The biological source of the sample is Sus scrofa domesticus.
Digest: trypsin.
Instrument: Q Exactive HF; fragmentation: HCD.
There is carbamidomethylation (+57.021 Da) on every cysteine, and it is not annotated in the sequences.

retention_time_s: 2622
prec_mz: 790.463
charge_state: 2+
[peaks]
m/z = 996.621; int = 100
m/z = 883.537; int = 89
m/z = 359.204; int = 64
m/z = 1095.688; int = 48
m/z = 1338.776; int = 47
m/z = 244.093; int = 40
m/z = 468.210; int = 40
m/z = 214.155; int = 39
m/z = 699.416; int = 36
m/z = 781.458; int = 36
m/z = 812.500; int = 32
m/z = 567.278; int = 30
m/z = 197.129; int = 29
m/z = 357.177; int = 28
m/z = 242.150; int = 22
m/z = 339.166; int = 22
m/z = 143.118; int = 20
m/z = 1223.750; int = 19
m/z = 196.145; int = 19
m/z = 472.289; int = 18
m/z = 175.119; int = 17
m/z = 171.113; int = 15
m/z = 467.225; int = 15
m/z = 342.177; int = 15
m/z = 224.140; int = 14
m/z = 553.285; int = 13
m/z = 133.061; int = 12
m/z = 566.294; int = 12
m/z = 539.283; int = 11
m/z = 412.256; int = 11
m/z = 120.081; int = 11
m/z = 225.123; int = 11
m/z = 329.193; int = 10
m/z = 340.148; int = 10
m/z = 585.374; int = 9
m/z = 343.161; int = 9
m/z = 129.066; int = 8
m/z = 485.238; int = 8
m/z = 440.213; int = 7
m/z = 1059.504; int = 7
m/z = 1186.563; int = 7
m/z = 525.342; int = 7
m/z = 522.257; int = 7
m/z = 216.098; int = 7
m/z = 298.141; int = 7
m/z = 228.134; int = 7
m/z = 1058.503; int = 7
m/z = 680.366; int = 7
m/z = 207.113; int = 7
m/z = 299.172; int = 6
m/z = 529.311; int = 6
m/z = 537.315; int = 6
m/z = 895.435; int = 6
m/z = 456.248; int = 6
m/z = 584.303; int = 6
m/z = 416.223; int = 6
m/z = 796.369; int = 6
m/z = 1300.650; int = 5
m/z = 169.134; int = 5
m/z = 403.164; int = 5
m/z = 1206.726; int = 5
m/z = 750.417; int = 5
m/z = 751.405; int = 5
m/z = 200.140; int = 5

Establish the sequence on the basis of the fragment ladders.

For the precursor at m/z 790.463 in charge state 2+, the neutral mass is 1578.911 Da.

y series read C-terminus first; origin at water plus a proton (19.018):
y1 175.119: +156.101 = R
y3 359.204: +184.085 = possibly P + S
y4 472.289: +113.085 = L/I
y5 585.374: +113.085 = L/I
y6 699.416: +114.042 = N
y7 812.500: +113.084 = L/I
y8 883.537: +71.037 = A
y9 996.621: +113.084 = L/I
y10 1095.688: +99.067 = V
y11 1223.750: +128.062 = Q
y12 1338.776: +115.026 = D
Remaining mass between the last y ion and MH+: 241.14 = possibly L/I + Q

Series: b; read from: N-terminus; start: a proton (1.007):
b2 242.150: +241.143 = possibly L/I + Q
b3 357.177: +115.027 = D
b4 485.238: +128.061 = Q
b5 584.303: +99.065 = V

These steps get as far as [gap 241.143]DQVLALNLL[gap 184.085]R, leaving the gaps open. Mass does not tell L from I, so L stands for either.

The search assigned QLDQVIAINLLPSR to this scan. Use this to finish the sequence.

QL weighs 241.143, for the gap of 241.143.
PS weighs 184.085, for the gap of 184.085.
The peptide's calculated mass is 1578.909 Da.

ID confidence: 99%
Fragment matches: y1 at 175.119; y3 at 359.204; y4 at 472.289; y5 at 585.374; y6 at 699.416; y7 at 812.500; y8 at 883.537; y9 at 996.621; y10 at 1095.688; y11 at 1223.750; y12 at 1338.776; b2 at 242.150; b3 at 357.177; b4 at 485.238; b5 at 584.303; y3-NH3 at 342.177; y11-NH3 at 1206.726; b2-H2O at 224.140; b2-NH3 at 225.123; b3-H2O at 339.166; b3-NH3 at 340.148; b4-H2O at 467.225; b4-NH3 at 468.210; b5-H2O at 566.294; b5-NH3 at 567.278; b6-NH3 at 680.366; b7-H2O at 750.417; b7-NH3 at 751.405; a2 at 214.155; precursor-H2O^2+ at 781.458; internal QV-CO at 200.140; internal DQ-CO at 216.098; internal QV at 228.134; internal DQ at 244.093; internal AIN at 299.172; internal DQV at 343.161; internal QVIA at 412.256; internal LDQV at 456.248
Likely co-fragmented peptide: GLASFSTCELIQYVQDHSPGR, 3+, precursor 789.05. Ions: b2 at 171.113; y3 at 329.193; y4 at 416.223; y5 at 553.285; y7 at 796.369; y8 at 895.435; y9 at 1058.503; y10 at 1186.563